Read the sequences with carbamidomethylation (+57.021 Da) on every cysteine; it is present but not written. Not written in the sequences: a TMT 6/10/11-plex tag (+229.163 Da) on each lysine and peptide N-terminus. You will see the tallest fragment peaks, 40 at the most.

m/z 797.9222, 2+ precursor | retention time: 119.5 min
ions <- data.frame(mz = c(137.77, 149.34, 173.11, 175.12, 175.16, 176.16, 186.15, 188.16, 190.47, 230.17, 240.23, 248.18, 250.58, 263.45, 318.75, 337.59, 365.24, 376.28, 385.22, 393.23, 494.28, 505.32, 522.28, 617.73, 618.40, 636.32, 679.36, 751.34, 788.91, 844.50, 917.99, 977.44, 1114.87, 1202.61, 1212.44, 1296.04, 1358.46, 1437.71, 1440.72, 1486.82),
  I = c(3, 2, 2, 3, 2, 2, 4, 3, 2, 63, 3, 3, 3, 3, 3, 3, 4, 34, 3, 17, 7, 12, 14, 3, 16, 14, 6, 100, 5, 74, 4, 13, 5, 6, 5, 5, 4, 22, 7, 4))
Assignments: 376.28 is y1+ +K, 505.32 is y2+ +E, 618.40 is y3+ +L, 844.50 is y5+ +PE, 1202.61 is y8+ +END, 393.23 is b1+ +Y, 522.28 is b2+ +E, 636.32 is b3+ +N, 751.34 is b4+ +D, 977.44 is b6+ +PE, 365.24 is a1+, 494.28 is a2+, 788.91 is p-H2O++, 230.17 is intact tag
Candidate sequences:
1. YENDPELEK - confident
Molecular formula: C65[13C]8H113N13[15N]2O24 | Calculated mass: 1593.8292 Da | Mass error: +0.4 ppm | Cleavages seen: 7 of 8 | From protein: Acireductone dioxygenase (ADI1, Q9BV57) | Position in protein: 46-54 | Species: Homo sapiens

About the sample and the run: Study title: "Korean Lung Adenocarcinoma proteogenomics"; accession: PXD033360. The analysed material came from Homo sapiens. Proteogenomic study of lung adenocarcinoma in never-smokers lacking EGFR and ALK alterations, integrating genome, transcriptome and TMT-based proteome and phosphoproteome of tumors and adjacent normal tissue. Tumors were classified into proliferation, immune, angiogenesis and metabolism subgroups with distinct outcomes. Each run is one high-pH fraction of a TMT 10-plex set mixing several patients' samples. Sample details: material: lung tissue; clinical group: never-smoker lung adenocarcinoma without EGFR or ALK alteration; extract: tryptic peptides, high-pH reversed-phase fraction, global proteome; fraction: 11. Enzymatic digestion was performed using trypsin. Instrument and fragmentation method: Q Exactive, HCD.